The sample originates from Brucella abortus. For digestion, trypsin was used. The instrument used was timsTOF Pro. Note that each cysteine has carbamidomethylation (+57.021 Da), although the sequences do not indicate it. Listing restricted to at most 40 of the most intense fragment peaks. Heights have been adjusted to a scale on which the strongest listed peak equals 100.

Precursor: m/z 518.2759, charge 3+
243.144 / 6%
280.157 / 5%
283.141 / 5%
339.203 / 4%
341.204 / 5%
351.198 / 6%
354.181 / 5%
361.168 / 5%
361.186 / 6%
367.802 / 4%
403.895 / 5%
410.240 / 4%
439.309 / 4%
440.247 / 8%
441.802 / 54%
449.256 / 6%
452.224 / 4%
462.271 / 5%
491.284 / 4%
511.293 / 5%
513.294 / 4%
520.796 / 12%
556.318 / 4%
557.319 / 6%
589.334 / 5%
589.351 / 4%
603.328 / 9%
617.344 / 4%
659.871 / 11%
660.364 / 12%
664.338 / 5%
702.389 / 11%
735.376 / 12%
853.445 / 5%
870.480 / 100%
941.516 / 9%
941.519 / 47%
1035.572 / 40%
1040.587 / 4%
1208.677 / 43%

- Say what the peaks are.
  361.186: y3, 603.328: y5, 702.389: y6, 870.480: y8, 941.516: y9, 1040.587: y10, 520.796: y10^2, 556.318: y11^2, 1208.677: y12, 853.445: y8-17, 659.871: y13-18^2, 660.364: y13-17^2, 243.144: internal-NK, 339.203: internal-PAVA

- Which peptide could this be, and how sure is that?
  SEQPAVAPAVNKGER
Chance of being right: 99%